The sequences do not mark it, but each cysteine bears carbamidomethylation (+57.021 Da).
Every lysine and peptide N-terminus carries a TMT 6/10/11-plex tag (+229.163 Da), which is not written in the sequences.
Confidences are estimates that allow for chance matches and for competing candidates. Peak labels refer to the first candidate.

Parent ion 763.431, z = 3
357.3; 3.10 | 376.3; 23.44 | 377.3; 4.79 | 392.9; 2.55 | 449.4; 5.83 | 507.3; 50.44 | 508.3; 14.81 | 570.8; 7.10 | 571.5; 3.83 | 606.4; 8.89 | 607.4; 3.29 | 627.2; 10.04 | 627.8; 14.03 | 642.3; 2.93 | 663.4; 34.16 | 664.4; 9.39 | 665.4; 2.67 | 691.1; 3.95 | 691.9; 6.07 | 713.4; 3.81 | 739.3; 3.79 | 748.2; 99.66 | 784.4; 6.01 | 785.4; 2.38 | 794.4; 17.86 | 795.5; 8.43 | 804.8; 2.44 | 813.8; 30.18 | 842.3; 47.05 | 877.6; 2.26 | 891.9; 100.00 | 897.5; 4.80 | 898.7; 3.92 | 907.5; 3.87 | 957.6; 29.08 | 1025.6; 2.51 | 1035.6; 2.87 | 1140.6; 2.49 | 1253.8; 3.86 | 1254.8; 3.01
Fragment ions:
y1 376.3
y2 507.3
y3 606.4
y4 663.4
y5 794.4
y6 907.5
y7 1035.6
b4 642.3
b5 713.4
b6 784.4
b7 897.5
b8 1025.6
b9 1140.6
b9++ 570.8
b10 1253.8
b10++ 627.8
b12++ 748.2
b13++ 813.8
b14++ 842.3
b15++ 891.9
y1 isotope 377.3
y2 isotope 508.3
y3 isotope 607.4
y4 isotope 664.4
b6 isotope 785.4
y5 isotope 795.5
b10 isotope 1254.8
Proposed sequence: SPEVAALQDIQIMGVMK - 0.99
Elemental formula: C95[13C]8H176N22[15N]2O29S2
Calculated mass: 2287.2686 Da
Cleavages seen: 13 of 16
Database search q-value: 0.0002
Precursor neutral mass: 2287.271 Da

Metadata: Derived from Paratrimastix pyriformis. Experimental condition: material: cells; tmt channels: differential centrifugation subcellular fractions (LOPIT). The protease used was trypsin. The measurements used Orbitrap Fusion as the mass spectrometer and CID for fragmentation. Expect fragment mass errors of up to 0.5 m/z.